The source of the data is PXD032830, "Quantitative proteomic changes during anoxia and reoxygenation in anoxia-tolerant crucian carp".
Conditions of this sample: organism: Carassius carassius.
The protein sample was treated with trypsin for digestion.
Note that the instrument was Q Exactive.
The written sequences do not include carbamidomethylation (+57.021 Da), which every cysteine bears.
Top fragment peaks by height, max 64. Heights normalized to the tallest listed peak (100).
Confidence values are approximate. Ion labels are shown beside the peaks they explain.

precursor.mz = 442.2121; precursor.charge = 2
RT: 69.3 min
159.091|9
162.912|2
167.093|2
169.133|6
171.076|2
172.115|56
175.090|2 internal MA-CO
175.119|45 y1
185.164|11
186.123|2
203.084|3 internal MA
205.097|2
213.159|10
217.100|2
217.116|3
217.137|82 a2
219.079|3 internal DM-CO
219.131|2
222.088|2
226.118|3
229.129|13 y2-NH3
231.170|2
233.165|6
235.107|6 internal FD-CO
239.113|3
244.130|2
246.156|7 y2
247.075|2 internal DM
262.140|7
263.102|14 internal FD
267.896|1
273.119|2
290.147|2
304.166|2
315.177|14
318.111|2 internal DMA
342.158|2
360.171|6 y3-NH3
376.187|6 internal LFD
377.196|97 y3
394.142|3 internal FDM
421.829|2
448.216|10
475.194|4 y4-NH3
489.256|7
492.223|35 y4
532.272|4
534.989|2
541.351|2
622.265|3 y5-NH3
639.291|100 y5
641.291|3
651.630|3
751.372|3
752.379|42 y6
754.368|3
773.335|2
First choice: MLFDMAR (prob. 0.99)
PTMs: none; Theoretical neutral mass: 882.4092 Da; Mass error: +0.5 ppm; Backbone bonds with an ion: 6 of 6; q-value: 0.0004; Measured neutral mass: 882.410 Da; Order taken from the database: none